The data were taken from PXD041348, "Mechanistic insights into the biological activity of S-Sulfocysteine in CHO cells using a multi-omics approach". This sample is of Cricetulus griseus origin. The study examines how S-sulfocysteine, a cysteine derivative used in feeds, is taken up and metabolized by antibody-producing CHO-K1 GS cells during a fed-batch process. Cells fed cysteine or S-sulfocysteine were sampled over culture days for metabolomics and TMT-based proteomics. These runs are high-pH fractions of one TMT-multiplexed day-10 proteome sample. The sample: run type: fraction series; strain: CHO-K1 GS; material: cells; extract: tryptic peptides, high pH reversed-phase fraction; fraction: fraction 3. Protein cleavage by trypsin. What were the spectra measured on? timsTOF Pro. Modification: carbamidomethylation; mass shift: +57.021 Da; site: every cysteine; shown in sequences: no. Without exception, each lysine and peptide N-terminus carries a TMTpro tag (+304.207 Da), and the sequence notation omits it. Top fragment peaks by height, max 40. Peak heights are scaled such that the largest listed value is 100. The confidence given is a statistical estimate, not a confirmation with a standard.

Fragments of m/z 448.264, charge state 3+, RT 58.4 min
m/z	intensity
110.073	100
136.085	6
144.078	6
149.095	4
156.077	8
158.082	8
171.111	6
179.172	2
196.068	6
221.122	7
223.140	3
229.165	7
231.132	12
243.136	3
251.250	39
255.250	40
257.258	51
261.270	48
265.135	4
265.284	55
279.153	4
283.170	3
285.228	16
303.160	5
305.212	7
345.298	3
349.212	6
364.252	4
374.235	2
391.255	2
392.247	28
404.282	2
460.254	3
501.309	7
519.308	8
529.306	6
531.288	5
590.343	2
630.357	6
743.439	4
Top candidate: SHALVAGIDR [medium, 80%]
Assignments: Imm-H 110.07; cleaved tag 305.21; a1 364.25; b1 392.25; y4 460.25; a2 501.31; b2 529.31; y5 531.29; y6 630.36; y7 743.44